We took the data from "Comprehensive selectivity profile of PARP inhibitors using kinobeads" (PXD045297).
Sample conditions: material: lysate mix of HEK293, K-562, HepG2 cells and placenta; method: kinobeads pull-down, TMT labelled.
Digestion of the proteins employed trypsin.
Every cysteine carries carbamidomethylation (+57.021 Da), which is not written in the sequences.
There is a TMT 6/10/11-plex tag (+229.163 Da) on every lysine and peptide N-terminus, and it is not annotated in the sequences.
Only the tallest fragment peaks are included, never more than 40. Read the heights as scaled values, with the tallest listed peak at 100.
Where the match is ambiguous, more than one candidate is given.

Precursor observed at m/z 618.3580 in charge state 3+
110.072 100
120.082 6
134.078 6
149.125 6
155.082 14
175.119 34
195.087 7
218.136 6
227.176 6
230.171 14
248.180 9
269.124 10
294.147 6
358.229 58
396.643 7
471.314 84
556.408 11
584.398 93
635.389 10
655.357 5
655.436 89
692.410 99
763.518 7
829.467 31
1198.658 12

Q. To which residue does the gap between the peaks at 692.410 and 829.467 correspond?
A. Taking the difference yields 137.057, in agreement with histidine (H), residue mass 137.059.

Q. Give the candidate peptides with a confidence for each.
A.
* QLLAPGNTHGSFLIR | 99%

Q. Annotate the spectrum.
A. imm H (110.07); imm F (120.08); int PG (155.08); y1 (175.12); int HG (195.09); int LL (227.18); cleaved tag (230.17); int PGN (269.12); b1 (358.23); b2 (471.31); a3 (556.41); b3 (584.40); y5 (635.39); b4 (655.44); y6 (692.41); y7 (829.47)

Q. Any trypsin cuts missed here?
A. None present.

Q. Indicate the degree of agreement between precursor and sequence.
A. The calculated m/z comes out at 618.3580, for an error of 0.0 ppm.

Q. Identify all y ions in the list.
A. y1, y5, y6 and y7.